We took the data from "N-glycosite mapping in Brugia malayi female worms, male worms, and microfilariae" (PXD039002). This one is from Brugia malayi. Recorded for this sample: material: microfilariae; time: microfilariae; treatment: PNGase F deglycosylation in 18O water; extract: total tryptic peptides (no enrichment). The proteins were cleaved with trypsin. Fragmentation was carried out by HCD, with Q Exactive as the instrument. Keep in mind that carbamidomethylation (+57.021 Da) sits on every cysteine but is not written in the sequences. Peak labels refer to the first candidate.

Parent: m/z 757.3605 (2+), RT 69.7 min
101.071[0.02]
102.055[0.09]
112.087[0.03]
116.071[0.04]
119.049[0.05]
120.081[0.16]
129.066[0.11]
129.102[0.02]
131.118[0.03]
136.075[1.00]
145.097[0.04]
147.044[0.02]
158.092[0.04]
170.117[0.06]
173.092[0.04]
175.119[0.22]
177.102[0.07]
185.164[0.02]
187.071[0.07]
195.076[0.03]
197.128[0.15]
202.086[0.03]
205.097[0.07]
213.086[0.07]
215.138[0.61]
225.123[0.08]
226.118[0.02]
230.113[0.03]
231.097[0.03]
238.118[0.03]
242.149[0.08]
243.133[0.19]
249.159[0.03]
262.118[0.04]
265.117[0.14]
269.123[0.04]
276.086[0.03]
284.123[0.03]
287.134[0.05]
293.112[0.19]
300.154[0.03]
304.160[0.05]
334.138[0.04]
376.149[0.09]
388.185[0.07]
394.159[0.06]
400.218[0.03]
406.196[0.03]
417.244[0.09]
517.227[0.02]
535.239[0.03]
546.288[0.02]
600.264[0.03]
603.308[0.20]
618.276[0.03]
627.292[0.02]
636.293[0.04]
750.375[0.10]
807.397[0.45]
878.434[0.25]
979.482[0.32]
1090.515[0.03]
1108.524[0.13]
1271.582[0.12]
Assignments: 101.071 -> internal-AG-CO, 102.055 -> a1, 112.087 -> imm R-NH3, 120.081 -> imm F, 129.066 -> internal-AG, 136.075 -> imm Y, 145.097 -> internal-TA-CO, 158.092 -> y1-NH3, 173.092 -> internal-TA, 175.119 -> y1, 177.102 -> internal-GF-CO, 187.071 -> internal-GE, 205.097 -> internal-GF, 213.086 -> internal-ET-H2O, 215.138 -> a2, 225.123 -> b2-H2O, 230.113 -> internal-TAG, 231.097 -> internal-ET, 243.133 -> b2, 262.118 -> internal-GFG, 265.117 -> internal-YE-CO, 287.134 -> y2-NH3, 293.112 -> internal-YE, 300.154 -> internal-GEI, 304.160 -> y2, 334.138 -> internal-FGE, 376.149 -> internal-YET-H2O, 388.185 -> b3-H2O, 394.159 -> internal-YET, 400.218 -> y3-NH3, 406.196 -> b3, 417.244 -> y3, 517.227 -> b4-H2O, 535.239 -> b4, 546.288 -> y4, 603.308 -> y5, 618.276 -> b5-H2O, 627.292 -> y11-H2O^2, 750.375 -> y6, 807.397 -> y7, 878.434 -> y8, 979.482 -> y9, 1090.515 -> y10-H2O, 1108.524 -> y10, 1271.582 -> y11
Top hit: EIYETAGFGEIER
How sure: firm
Other contenders: none
Modifications: none
Bonds covered: 11 of 12
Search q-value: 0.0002
Source protein: Aminopeptidase (bma-pam-1, A0A0H5S2I9)